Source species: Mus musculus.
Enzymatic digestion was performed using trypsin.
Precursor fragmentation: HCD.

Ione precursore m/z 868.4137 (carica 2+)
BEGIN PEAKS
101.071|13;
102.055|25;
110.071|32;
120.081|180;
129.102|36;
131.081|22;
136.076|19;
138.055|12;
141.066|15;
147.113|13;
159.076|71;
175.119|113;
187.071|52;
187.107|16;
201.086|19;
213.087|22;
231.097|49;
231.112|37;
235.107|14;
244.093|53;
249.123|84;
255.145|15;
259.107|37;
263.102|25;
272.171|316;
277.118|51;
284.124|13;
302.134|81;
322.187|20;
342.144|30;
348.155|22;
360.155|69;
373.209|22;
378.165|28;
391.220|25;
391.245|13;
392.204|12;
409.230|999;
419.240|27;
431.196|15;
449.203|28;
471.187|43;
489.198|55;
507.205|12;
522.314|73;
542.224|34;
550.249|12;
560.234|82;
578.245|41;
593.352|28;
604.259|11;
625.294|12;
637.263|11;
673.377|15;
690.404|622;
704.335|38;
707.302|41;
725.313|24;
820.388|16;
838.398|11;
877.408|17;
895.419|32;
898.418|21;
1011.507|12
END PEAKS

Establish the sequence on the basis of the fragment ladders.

Precursor m/z 868.4137, charge 2+, neutral mass 1734.813 Da.

Here is the y series, read from the C-terminus and starting from water plus a proton (19.018):
y1 175.119: +156.101 = R
y2 272.171: +97.052 = P
y3 409.230: +137.059 = H
y4 522.314: +113.084 = L/I
y5 593.352: +71.038 = A
y6 690.404: +97.052 = P
y ion 898.418: +208.014 = a stretch of undetermined residues
y ion 1011.507: +113.089 = L/I
MH+ minus the last y ion: 724.31 = a stretch of undetermined residues

b ions, from the N-terminus, starting at a proton (1.007):
b2 277.118: +276.111 = tentatively E + F, order unknown
b3 378.165: +101.047 = T
b4 507.205: +129.040 = E
b5 578.245: +71.040 = A
b6 725.313: +147.068 = F
b7 838.398: +113.085 = L/I
b8 895.419: +57.021 = G

Across the two ladders, b 895.419 to the complement of y 690.404: 151.00 = C(+47.98)

From these steps alone: {276.111}TEAFLGC[Trioxidation]PALHPR. L stands for leucine or isoleucine, which have the same mass.

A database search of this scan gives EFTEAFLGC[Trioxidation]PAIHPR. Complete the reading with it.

Gap 276.111 -> EF (276.111)
The whole peptide comes to 1734.804 Da, against 1734.813 measured.

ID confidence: 90%
Matched peaks: 409.230: y3; 690.404: y6; 272.171: y2; 120.081: Imm-F; 175.119: y1; 249.123: a2; 560.234: b5-H2O; 302.134: int. TEA; 522.314: y4; 360.155: b3-H2O; 489.198: b4-H2O; 277.118: b2; 231.097: int. TE; 707.302: b6-H2O; 578.245: b5; 259.107: b2-H2O; 895.419: b8; 110.071: Imm-H; 449.203: int. FTEA; 378.165: b3; 593.352: y5; 419.240: int. PAIH; 391.220: y3-H2O; 102.055: a1; 725.313: b6; 213.087: int. TE-H2O; 348.155: int. EAF; 898.418: y8; 322.187: int. AIH; 201.086: int. EA; 877.408: b8-H2O; 820.388: b7-H2O; 673.377: y6-NH3; 255.145: y2-NH3; 284.124: int. TEA-H2O; 507.205: b4; 392.204: y3-NH3; 1011.507: y9; 550.249: a5; 838.398: b7